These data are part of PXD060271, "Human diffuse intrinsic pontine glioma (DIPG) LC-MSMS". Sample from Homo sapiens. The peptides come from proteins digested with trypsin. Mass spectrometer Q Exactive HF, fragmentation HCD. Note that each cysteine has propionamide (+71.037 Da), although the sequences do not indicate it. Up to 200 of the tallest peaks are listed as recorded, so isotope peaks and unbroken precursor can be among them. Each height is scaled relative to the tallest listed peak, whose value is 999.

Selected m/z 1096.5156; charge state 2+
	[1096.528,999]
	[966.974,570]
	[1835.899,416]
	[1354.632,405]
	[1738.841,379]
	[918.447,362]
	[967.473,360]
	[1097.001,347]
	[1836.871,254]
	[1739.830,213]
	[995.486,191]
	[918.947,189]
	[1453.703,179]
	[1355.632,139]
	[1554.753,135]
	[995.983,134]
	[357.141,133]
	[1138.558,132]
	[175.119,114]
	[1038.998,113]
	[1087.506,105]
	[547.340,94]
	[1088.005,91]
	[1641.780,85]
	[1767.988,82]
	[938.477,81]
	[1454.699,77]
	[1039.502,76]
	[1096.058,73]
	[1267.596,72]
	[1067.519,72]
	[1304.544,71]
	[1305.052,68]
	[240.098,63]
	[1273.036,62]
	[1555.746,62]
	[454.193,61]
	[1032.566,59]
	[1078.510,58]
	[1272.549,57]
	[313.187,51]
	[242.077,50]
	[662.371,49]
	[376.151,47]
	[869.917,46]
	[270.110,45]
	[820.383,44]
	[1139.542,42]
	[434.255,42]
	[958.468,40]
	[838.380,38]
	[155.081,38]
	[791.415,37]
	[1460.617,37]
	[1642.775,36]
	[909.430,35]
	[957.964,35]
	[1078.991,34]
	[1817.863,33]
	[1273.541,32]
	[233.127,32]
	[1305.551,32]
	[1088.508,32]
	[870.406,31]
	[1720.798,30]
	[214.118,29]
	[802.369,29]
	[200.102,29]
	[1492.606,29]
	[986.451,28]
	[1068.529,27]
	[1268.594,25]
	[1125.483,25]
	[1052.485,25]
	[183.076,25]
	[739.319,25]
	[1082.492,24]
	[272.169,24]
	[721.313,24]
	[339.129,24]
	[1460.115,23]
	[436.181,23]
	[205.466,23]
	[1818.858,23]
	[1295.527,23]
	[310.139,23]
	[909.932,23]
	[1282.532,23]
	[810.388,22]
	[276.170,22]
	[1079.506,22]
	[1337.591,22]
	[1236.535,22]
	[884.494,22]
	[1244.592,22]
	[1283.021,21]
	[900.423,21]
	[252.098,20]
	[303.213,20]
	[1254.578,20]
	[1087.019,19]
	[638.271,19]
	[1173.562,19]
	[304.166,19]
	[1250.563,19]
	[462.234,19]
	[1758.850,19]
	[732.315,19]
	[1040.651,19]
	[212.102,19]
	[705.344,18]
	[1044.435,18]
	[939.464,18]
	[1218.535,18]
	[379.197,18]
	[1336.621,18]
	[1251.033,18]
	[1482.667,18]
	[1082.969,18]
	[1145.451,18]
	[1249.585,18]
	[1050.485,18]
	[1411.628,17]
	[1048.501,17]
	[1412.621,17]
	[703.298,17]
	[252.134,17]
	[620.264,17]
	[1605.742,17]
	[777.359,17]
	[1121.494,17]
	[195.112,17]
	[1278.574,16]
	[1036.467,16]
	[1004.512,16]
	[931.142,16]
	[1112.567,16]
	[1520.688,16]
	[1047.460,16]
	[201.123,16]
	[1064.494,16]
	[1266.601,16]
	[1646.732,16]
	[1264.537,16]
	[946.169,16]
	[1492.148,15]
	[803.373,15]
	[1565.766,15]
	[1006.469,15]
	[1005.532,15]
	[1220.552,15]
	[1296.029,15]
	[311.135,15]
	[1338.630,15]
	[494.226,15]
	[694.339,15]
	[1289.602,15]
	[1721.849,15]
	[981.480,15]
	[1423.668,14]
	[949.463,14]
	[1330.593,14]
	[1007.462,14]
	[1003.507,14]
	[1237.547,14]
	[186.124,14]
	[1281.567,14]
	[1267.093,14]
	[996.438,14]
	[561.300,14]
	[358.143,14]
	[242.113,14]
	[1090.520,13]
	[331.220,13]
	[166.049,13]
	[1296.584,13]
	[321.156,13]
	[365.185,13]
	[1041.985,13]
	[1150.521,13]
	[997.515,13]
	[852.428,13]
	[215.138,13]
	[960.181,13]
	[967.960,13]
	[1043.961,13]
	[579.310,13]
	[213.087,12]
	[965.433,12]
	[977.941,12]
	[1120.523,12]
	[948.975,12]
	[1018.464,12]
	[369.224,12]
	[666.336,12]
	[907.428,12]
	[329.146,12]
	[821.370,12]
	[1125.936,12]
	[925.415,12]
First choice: DSGPPPSTVSEAEFEDIMKR
Assignment confidence: confident, 99%
Modified residues: none
Formula: C93H146N24O35S
Calculated monoisotopic mass: 2191.0103 Da
Mass error: +2.9 ppm
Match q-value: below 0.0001
Observed mass: 2191.017 Da
Stretches of unproven order: none
Fragment matches:
internal-GP 155.08
y1+ 175.12
internal-PP 195.11
internal-TV 201.12
b3-H2O+ 242.08
internal-SGP 242.11
internal-GPP 252.13
y2+ 303.21
a4+ 329.15
b4-H2O+ 339.13
b4+ 357.14
b4+ M+1 358.14
internal-PPPS 379.20
y3+ 434.26
b5-H2O+ 436.18
b5+ 454.19
y4+ 547.34
internal-PPPSTV 579.31
b7-H2O+ 620.26
b7+ 638.27
y5+ 662.37
b8-H2O+ 721.31
b8+ 739.32
y6+ 791.42
b9-H2O+ 820.38
y15++ 869.92
y16++ 918.45
y16++ M+1 918.95
y7+ 938.48
y17-H2O++ 957.96
y17-H2O++ M+1 958.47
y17++ 966.97
y17++ M+1 967.47
y18++ 995.49
y18++ M+1 995.98
b11-H2O+ 1036.47
y19++ 1039.00
y19++ M+1 1039.50
y8-NH3+ 1050.49
y8+ 1067.52
y8+ M+1 1068.53
precursor-H2O++ 1087.51
precursor-H2O++ M+1 1088.01
precursor-H2O++ M+2 1088.51
y9+ 1138.56
b13-H2O+ 1236.54
b13-H2O+ M+1 1237.55
y10-H2O+ 1249.59
y10-NH3+ 1250.56
y10+ 1267.60
y10+ M+1 1268.59
y11-H2O+ 1336.62
y11-NH3+ 1337.59
y11+ 1354.63
y11+ M+1 1355.63
y12+ 1453.70
y12+ M+1 1454.70
y13+ 1554.75
y13+ M+1 1555.75
y14+ 1641.78
y14+ M+1 1642.78
y15+ 1738.84
y16-H2O+ 1817.86
y16-H2O+ M+1 1818.86
y16+ 1835.90